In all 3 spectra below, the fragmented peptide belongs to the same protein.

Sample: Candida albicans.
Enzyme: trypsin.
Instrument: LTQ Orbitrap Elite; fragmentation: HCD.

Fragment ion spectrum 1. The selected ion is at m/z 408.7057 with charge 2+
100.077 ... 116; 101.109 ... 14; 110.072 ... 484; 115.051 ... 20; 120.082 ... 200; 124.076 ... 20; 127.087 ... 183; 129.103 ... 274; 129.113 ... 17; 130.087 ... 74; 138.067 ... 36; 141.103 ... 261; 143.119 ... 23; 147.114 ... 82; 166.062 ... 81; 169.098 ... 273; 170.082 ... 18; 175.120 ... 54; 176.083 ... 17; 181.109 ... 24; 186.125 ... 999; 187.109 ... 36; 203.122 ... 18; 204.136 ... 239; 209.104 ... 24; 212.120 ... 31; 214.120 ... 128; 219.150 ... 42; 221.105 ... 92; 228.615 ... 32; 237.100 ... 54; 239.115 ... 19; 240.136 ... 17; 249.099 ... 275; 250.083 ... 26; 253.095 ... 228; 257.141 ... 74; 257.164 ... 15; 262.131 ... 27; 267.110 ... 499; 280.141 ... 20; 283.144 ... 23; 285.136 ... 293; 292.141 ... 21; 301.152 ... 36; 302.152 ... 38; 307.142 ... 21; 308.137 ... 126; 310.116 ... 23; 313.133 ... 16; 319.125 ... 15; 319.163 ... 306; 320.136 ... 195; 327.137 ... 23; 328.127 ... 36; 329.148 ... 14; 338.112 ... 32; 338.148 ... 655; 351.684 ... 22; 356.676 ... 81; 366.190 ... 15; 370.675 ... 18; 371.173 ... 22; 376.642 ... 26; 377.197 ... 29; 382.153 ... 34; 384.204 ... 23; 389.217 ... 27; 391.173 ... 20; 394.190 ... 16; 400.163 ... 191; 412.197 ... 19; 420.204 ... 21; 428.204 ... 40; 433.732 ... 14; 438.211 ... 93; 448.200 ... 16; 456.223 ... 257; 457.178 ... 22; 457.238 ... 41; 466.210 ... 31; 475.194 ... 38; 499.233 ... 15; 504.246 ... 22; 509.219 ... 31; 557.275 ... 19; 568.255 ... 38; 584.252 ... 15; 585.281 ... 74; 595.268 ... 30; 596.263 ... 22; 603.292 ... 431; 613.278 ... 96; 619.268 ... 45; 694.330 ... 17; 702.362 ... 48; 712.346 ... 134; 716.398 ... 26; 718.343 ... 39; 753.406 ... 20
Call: NVFHDGK (prob. 99%)
Identified fragments: 101.109 imm(K) | 110.072 imm(H) | 120.082 imm(F) | 129.103 y1-H2O | 130.087 y1-NH3 | 147.114 y1 | 186.125 a2 | 187.109 y2-NH3 | 204.136 y2 | 214.120 b2 | 228.615 y4++ | 253.095 internal HD | 257.141 internal FH-CO | 285.136 internal FH | 301.152 y3-H2O | 302.152 y5++ | 307.142 b5++ | 310.116 internal HDG | 319.163 y3 | 327.137 b6-NH3++ | 351.684 y6++ | 384.204 internal VFH | 400.163 internal FHD | 438.211 y4-H2O | 456.223 y4 | 499.233 internal VFHD | 585.281 y5-H2O | 595.268 b5-H2O | 603.292 y5 | 613.278 b5 | 702.362 y6
Probably mixed in: IKEHVDDVDR (3+, m/z 409.21): 175.120 y1 | 389.217 y3 | 504.246 y4 | 619.268 y5 | 718.343 y6

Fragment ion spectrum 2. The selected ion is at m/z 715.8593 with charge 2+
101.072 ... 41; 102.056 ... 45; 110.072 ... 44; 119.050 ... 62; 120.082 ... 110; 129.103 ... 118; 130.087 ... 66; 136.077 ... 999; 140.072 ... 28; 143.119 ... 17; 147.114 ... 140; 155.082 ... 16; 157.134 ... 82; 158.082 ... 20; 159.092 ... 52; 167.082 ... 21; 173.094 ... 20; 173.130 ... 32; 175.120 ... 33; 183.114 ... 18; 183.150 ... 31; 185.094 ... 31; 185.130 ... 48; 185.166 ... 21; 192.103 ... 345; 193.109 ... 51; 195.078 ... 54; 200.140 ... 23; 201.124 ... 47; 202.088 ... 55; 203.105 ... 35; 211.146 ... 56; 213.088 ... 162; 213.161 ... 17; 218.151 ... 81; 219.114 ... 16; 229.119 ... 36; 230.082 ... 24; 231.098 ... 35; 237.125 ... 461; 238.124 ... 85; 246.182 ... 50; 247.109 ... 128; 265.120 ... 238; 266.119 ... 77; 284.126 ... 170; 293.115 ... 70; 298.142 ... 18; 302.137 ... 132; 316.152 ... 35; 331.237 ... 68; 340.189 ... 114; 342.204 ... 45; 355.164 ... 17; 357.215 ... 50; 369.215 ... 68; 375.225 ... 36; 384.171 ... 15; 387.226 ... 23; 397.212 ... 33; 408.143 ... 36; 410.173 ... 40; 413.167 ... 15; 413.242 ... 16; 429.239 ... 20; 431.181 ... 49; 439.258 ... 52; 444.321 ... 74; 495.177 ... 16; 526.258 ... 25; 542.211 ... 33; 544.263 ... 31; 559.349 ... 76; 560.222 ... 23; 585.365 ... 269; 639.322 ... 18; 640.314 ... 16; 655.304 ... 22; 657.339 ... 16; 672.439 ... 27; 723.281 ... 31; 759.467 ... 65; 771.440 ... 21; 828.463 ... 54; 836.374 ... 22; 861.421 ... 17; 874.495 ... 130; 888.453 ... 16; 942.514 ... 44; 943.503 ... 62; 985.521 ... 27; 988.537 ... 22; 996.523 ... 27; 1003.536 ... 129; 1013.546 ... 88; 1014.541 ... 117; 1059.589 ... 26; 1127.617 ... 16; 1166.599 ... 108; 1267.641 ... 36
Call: YTYEDSIDLLAK (prob. 99%)
Identified fragments: 102.056 imm(E) | 129.103 y1-H2O | 130.087 y1-NH3 | 136.077 imm(Y) | 147.114 y1 | 157.134 internal LA-CO | 185.130 internal LA | 200.140 y2-H2O | 201.124 y2-NH3 | 218.151 y2 | 229.119 internal ID | 237.125 a2 | 247.109 b2-H2O | 265.120 b2 | 293.115 internal YE | 298.142 internal DSI-H2O | 316.152 internal DSI | 331.237 y3 | 342.204 internal IDL | 408.143 internal YED | 410.173 b3-H2O | 413.242 internal DLLA | 429.239 y8-NH3++ | 431.181 internal DSID | 444.321 y4 | 495.177 internal YEDS | 559.349 y5 | 672.439 y6 | 759.467 y7 | 874.495 y8 | 985.521 y9-H2O | 1003.536 y9 | 1166.599 y10 | 1267.641 y11

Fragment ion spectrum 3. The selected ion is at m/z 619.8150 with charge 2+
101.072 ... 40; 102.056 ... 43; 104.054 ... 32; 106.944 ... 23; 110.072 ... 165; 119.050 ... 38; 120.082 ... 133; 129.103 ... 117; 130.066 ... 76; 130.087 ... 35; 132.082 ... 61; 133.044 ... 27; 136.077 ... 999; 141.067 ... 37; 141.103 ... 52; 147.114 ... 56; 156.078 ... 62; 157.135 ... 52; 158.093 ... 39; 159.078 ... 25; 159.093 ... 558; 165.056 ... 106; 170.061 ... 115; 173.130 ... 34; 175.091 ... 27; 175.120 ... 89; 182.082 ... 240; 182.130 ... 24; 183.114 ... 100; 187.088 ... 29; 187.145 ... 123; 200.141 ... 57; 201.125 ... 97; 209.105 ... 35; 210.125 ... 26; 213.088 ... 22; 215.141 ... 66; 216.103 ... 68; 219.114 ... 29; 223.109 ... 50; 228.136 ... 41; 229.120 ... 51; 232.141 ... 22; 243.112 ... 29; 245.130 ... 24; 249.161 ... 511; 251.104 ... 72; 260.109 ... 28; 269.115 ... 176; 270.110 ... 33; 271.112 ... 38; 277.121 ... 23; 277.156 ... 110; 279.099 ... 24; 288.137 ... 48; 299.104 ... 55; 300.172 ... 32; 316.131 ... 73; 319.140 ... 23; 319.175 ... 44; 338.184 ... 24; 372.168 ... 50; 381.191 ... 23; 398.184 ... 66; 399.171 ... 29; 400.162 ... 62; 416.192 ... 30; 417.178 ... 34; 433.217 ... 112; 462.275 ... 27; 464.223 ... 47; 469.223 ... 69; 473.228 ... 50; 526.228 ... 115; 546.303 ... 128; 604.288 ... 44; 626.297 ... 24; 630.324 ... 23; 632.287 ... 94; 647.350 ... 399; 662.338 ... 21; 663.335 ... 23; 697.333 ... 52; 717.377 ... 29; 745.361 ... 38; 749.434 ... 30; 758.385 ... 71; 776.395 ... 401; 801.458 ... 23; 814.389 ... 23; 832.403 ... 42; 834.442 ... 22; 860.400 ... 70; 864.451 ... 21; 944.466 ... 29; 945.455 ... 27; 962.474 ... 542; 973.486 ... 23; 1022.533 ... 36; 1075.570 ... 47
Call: YLWETLNSGR (prob. 99%)
Identified fragments: 102.056 imm(E) | 136.077 imm(Y) | 158.093 y1-NH3 | 159.093 imm(W) | 175.120 y1 | 187.145 internal TL-CO | 200.141 internal LN-CO | 215.141 internal TL | 228.136 internal LN | 232.141 y2 | 249.161 a2 | 277.156 b2 | 288.137 internal WE-CO | 300.172 internal LW | 316.131 internal WE | 319.175 y3 | 399.171 internal WET-H2O | 416.192 y4-NH3 | 417.178 internal WET | 433.217 y4 | 473.228 y8-NH3++ | 546.303 y5 | 630.324 y6-NH3 | 647.350 y6 | 758.385 y7-H2O | 776.395 y7 | 944.466 y8-H2O | 945.455 y8-NH3 | 962.474 y8

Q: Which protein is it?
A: Citrate synthase (CIT1, A0A1D8PSH3).

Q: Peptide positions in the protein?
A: YTYEDSIDLLAK (196-207), NVFHDGK (218-224), YLWETLNSGR (331-340).

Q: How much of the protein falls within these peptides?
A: Coverage = 29/467 residues = 6%.